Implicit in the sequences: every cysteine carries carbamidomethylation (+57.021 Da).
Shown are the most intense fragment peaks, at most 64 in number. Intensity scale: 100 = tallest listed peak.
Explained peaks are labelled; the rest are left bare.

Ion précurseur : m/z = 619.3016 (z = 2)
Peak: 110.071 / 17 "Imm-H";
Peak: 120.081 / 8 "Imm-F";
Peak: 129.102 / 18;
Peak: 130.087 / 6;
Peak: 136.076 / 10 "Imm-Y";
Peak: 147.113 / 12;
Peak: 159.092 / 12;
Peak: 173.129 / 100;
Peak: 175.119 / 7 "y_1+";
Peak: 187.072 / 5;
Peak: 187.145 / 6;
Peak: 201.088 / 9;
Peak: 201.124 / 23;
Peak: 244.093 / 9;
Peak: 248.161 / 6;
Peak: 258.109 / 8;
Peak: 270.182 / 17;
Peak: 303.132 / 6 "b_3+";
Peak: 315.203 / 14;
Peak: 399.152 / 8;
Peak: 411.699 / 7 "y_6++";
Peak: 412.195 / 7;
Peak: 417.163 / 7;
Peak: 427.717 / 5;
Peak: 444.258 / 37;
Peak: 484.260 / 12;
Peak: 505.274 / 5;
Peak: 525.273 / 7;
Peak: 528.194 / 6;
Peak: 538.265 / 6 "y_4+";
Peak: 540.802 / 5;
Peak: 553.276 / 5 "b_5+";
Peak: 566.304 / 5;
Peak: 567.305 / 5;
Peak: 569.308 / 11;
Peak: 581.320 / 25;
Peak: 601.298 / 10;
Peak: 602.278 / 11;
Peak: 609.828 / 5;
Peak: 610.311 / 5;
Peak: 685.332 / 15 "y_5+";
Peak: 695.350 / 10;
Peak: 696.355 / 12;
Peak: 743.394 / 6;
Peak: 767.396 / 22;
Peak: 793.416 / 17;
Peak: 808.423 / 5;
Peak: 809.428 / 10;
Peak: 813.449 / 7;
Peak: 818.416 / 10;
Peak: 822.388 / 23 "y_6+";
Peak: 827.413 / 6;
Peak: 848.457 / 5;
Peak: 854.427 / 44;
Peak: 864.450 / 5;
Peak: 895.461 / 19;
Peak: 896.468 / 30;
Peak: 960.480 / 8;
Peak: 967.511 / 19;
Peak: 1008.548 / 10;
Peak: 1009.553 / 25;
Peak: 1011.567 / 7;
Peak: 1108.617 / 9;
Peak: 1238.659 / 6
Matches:
#1 TSNIHFEAYR (prob. 0.80)

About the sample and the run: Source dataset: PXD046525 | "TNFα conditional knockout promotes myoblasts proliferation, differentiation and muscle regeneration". Sample species: Mus musculus. The sample: material: primary myoblasts; genotype: floxed control (Tnf flox); time: 2 days differentiation; extract: nuclear protein fraction. Digestion: trypsin. Spectra were recorded on Orbitrap Exploris 480 using HCD fragmentation.